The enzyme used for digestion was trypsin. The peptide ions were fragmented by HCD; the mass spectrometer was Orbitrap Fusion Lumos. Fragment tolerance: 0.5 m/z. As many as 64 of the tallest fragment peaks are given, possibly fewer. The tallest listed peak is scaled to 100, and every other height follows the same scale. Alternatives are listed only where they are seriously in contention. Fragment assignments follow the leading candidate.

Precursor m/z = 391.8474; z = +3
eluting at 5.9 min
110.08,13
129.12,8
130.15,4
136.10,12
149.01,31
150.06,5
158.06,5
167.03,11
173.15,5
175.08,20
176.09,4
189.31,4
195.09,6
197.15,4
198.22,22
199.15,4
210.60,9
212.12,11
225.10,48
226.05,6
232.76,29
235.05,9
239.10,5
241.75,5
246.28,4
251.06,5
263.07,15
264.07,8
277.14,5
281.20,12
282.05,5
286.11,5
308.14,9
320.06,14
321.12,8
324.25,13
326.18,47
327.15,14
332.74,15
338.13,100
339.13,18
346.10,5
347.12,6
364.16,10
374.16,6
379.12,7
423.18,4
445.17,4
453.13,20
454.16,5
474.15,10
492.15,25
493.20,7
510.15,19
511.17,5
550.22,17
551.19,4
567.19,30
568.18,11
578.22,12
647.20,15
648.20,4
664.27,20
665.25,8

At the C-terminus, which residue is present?
Arginine, i.e. R.

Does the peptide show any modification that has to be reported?
No, nothing to report.

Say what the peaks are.
338.13 [y2], 225.10 [b2], 326.18 [b3], 567.19 [y4], 453.13 [y3], 664.27 [y5], 175.08 [y1], 510.15 [b5], 550.22 [y4-NH3], 647.20 [y5-NH3], 332.74 [y5++], 110.08 [Imm-H], 136.10 [Imm-Y], 568.18 [y4 isotope], 212.12 [b4++], 308.14 [b3-H2O], 665.25 [y5 isotope], 454.16 [y3 isotope], 511.17 [b5 isotope], 158.06 [y1-NH3], 197.15 [a2], 423.18 [b4], 648.20 [y5-NH3 isotope], 551.19 [y4-NH3 isotope]

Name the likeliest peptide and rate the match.
SHTPSPNDYR [confident, 99%]

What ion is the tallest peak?
At m/z 338.13: y2, corresponding to the last 2 residues (YR), charge 1+.